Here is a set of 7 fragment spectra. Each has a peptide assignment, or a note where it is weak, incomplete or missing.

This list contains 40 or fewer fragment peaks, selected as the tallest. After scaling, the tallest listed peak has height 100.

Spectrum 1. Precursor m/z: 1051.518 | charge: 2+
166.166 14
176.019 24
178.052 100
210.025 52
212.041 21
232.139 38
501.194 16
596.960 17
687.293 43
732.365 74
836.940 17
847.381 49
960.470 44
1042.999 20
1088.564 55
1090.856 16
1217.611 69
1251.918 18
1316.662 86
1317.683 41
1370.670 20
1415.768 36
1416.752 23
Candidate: SVEDANAVVEKLN[Deamidated]GNTVEGR
Reliability: 90%
Chemical formula: C86H144N26O35 | Backbone bonds with an ion: 8 of 19
Peak annotations: 1316.662 y12+ | 732.365 y7+ | 1217.611 y11+ | 1088.564 y10+ | 847.381 y8+ | 960.470 y9+ | 687.293 b7+ | 232.139 y2+ | 1415.768 y13+ | 1370.670 b13+ | 1042.999 parent-NH3++

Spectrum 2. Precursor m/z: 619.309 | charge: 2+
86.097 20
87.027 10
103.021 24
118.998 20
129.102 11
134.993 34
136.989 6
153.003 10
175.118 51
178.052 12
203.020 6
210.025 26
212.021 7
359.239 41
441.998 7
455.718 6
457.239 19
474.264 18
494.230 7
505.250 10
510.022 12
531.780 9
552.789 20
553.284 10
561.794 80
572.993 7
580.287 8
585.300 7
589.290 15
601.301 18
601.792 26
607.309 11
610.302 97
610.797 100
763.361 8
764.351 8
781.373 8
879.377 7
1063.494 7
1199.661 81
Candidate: none found

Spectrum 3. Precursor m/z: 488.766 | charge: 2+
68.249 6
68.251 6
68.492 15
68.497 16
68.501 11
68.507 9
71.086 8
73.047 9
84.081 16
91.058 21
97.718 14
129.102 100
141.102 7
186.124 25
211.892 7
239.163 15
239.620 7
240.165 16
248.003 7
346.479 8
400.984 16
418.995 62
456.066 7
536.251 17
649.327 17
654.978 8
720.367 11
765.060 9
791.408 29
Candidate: GKAALC[Carbamidomethyl]QTK
Reliability: 99%
Chemical formula: C40H73N13O13S | Backbone bonds with an ion: 4 of 8
Peak annotations: 129.102 y1-H2O+ | 791.408 y7+ | 186.124 b2+ | 536.251 y4+ | 649.327 y5+ | 84.081 imm(K-NH3) | 720.367 y6+

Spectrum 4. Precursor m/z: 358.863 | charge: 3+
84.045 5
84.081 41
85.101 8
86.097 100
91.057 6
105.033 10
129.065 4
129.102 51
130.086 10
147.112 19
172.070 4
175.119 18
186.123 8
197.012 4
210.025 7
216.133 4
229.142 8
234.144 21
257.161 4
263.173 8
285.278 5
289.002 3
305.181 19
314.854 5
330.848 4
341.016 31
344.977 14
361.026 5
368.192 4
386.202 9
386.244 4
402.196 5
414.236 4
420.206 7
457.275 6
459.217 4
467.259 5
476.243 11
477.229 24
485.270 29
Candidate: AGKEVLGN[Deamidated]ASK
Reliability: 99%
Chemical formula: C45H79N13O17 | Backbone bonds with an ion: 9 of 10
Peak annotations: 86.097 imm(L/I) | 129.102 y1-H2O+ | 84.081 imm(K-NH3) | 485.270 b5+ | 477.229 y5+ | 234.144 y2+ | 147.112 y1+ | 305.181 y3+ | 130.086 y1-NH3+ | 386.202 b4+ | 186.123 int. GK | 420.206 y4+ | 457.275 a5+ | 467.259 b5-H2O+ | 402.196 y4-H2O+ | 84.045 imm(E-H2O) | 216.133 y2-H2O+ | 257.161 b3+ | 414.236 int. GKEV | 368.192 b4-H2O+ | 129.065 b2+ | 459.217 y5-H2O+

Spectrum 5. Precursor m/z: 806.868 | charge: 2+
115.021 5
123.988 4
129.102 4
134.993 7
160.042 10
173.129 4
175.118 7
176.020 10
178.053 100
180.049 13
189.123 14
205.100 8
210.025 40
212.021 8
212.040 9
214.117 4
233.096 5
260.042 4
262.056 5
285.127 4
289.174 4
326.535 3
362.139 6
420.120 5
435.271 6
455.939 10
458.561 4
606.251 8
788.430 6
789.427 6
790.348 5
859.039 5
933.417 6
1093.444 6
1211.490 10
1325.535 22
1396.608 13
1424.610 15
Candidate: MTEVNRSDYDNVIG
Reliability: 90%
Chemical formula: C66H105N19O26S | Backbone bonds with an ion: 6 of 13 | Taxon: Arabidopsis thaliana
Peak annotations: 1325.535 b11+ | 1424.610 b12+ | 189.123 y2+ | 1396.608 a12+ | 1211.490 b10+ | 606.251 b10++ | 205.100 a2+ | 362.139 b3+ | 933.417 b8+ | 233.096 b2+

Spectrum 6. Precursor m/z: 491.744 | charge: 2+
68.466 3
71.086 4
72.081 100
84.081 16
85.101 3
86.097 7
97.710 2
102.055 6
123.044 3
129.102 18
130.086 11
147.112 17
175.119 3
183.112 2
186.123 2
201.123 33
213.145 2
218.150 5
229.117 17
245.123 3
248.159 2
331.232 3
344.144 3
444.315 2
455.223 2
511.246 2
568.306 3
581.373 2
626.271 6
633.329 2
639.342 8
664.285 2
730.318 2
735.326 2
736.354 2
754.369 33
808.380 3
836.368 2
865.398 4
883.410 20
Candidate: unassigned

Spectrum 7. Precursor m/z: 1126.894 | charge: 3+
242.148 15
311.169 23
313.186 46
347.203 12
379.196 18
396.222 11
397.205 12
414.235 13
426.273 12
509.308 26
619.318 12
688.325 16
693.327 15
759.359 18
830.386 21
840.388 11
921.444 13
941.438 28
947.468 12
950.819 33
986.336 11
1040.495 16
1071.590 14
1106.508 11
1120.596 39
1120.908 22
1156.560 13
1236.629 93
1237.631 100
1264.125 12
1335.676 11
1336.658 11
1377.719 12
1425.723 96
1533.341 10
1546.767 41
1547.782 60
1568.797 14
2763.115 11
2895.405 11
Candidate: VVNIDDPNAAFFVQQGNPN[Deamidated]VPVVTFAMENTK at M+2
Reliability: 40%
Next best: VVNIDDPNAAFFVQQGNPNVPVVTFAMENTK at M+3 - 25%; VVNIDDPNAAFFVQQGN[Deamidated]PNVPVVTFAMENTK at M+2 - 10%; VVNIDDPNAAFFVQQ[Deamidated]GNPNVPVVTFAMENTK at M+2 - 5%
A deamidated peptide is hard to tell from a heavier isotope of the unmodified one.
Peak annotations for the leading candidate: 1237.631 y11+ isotope | 1236.629 y11+ | 1547.782 y14+ | 313.186 b3+ | 941.438 y8+ | 1040.495 y9+ | 693.327 y6+ | 921.444 b9-NH3+ | 1156.560 b11+ | 426.273 b4+ | 840.388 y7+ | 1335.676 y12+

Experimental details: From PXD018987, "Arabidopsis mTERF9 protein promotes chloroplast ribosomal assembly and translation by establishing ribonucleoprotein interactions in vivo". Sample: Arabidopsis thaliana. Proteins were cut into peptides with trypsin. Mass spectrometer used: Q Exactive.